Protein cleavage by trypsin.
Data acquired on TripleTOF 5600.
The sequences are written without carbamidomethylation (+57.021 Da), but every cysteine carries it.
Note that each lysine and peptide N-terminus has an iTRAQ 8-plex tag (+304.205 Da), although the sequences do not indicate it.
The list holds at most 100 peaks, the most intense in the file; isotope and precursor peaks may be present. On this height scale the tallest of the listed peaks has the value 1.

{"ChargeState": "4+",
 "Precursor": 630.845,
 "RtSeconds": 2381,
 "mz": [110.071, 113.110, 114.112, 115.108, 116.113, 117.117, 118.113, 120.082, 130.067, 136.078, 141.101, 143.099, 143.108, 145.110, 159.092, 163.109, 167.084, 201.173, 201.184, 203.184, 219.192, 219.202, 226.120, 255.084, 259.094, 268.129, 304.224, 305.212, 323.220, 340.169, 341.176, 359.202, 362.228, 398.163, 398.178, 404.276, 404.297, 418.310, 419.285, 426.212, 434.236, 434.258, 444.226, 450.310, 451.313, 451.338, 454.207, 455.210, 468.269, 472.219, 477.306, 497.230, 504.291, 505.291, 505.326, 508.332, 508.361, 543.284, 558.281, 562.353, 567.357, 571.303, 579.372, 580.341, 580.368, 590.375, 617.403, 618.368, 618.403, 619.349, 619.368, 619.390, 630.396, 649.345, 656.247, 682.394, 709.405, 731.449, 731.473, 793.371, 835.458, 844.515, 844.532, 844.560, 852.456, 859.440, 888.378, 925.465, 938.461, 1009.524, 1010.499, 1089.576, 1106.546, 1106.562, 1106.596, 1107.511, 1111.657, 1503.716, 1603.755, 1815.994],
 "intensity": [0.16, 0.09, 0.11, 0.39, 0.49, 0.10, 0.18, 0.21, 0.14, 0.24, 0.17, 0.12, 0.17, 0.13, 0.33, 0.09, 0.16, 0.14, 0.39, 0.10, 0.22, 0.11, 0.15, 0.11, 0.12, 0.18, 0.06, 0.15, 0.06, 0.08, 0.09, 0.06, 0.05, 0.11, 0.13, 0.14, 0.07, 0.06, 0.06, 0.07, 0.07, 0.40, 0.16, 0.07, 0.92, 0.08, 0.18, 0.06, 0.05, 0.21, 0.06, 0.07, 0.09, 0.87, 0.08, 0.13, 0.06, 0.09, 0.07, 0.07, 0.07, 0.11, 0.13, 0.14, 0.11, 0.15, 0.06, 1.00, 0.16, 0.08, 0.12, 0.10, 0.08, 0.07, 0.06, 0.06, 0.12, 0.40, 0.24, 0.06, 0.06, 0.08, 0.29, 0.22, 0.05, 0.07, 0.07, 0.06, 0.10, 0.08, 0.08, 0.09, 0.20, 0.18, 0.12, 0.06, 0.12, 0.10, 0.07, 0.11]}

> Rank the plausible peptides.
{"EAIILPSTWVPAGGDEEK": 0.99}

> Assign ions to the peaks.
113.110: tag reporter, 114.112: tag reporter, 115.108: tag reporter, 116.113: tag reporter, 117.117: tag reporter, 118.113: tag reporter, 159.092: imm. W, 226.120: int. PAG, 305.212: intact tag, 398.163: int. PAGGD, 434.258: b(1), 451.313: y(1), 472.219: int. PSTW, 477.306: a(2), 505.291: b(2), 562.353: y(2)-H2O, 580.368: y(2), 590.375: a(3), 618.368: b(3), 619.368: b(3) 13C, 709.405: y(3), 731.449: b(4), 844.532: b(5), 938.461: y(6), 1009.524: y(7), 1106.562: y(8), 1111.657: b(8)-H2O

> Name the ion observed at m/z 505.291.
That's b(2) at m/z 505.291, in other words the first 2 residues (EA), charge 1+.

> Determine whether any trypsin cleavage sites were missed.
There are none.